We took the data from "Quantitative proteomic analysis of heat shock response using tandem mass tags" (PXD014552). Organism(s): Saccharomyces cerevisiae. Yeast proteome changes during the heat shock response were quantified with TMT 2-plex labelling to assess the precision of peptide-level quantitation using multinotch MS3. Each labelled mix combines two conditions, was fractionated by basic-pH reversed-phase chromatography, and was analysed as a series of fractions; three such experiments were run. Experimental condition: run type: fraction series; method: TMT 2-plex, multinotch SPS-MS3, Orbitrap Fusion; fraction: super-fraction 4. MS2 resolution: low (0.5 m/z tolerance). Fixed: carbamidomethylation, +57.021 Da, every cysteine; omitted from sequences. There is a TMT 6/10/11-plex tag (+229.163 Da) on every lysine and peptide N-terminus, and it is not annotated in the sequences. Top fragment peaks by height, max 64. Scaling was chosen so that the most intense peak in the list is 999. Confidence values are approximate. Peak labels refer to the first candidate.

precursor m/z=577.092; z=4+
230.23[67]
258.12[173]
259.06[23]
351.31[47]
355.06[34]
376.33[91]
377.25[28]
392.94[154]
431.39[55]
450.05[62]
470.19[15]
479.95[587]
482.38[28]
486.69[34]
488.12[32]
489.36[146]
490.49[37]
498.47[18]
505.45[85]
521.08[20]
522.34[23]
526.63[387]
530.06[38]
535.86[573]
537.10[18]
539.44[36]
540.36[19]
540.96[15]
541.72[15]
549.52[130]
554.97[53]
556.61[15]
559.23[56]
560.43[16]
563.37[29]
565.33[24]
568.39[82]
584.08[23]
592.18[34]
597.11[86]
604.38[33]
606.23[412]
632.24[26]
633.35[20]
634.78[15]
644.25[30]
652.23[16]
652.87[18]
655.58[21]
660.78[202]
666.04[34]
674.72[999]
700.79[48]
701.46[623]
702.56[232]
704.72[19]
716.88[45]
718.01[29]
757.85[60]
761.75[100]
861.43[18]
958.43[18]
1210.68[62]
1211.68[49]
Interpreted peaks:
376.33: y1 +K
489.36: y2 +I
604.38: y3 +D
701.46: y4 +P
351.31: y4^2
479.95: y6^2 +PC
655.58: y9^2 +TIH
761.75: y11^2 +LV
392.94: b5^2
549.52: b8^2 +LVT
1210.68: b9 +I
606.23: b9^2
674.72: b10^2 +H
535.86: b12^3 +PC
568.39: b13^3 +P
597.11: b9-H2O^2 or y14-H2O^3
377.25: y1 13C
490.49: y2 13C
702.56: y4 13C
1211.68: b9 13C
Assignment: IRLGDLVTIHPCPDIK [0.99]
Matched intensity: 69%; Bonds covered: 9 of 15; Source protein: Cell division control protein 48 (CDC48, P25694); Protein's organism: Saccharomyces cerevisiae; Neutral mass: 2304.339 Da; Order taken from the database: I1-D5, L6-V7, P11-C12